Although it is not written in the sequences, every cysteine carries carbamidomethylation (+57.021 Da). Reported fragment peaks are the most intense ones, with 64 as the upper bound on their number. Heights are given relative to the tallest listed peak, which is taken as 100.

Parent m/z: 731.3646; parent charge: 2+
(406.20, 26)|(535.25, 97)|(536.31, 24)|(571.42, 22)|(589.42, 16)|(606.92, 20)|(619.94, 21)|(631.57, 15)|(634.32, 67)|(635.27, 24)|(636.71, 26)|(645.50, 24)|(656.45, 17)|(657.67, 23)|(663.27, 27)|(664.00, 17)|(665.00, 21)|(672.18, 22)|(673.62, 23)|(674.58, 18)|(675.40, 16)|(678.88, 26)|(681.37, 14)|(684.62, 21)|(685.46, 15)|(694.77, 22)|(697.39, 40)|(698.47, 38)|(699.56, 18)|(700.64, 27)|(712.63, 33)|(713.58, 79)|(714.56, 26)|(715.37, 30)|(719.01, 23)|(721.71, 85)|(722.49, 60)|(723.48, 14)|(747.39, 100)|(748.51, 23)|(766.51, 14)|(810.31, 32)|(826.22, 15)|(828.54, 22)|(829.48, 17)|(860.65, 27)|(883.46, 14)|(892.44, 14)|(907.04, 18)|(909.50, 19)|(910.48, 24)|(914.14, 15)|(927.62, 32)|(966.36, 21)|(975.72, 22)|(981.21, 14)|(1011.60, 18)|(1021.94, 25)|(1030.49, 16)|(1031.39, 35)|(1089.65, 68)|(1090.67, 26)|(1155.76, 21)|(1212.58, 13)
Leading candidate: DGTVNDILVEVCK
Estimated confidence: 0.99
Modifications: only the fixed ones
Formula: C61H104N16O23S
Calculated mass: 1460.7181 Da
Mass error: -2.4 ppm
Matched intensity: 35%
Backbone bonds with an ion: 7 of 12
Measured neutral mass: 1460.715 Da
Fragment assignments: 747.39 y6; 535.25 y4; 1089.65 y9; 634.32 y5; 927.62 b9; 715.37 b7; 860.65 y7; 1090.67 y9+i; 406.20 y3; 635.27 y5+i; 536.31 y4+i; 910.48 b9-NH3; 645.50 y11^2; 748.51 y6+i; 828.54 b8; 909.50 b9-H2O

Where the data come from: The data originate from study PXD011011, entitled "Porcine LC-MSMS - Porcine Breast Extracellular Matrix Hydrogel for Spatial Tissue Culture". Sample origin: Sus scrofa domesticus. Proteomic characterisation of the extracellular matrix extracted from decellularised porcine breast fatty tissue, used to make hydrogels and porous scaffolds for spatial culture of human breast cells. Decellularisation with detergents (conventional method versus a modified method) was followed by protein extraction with a urea/thiourea gradient and LC-MS/MS identification. Sample conditions: material: decellularized breast fatty tissue extracellular matrix. The digesting enzyme was trypsin. The mass spectrometer was LTQ Orbitrap Elite. Fragments were measured at unit resolution, so match them within 0.5 m/z.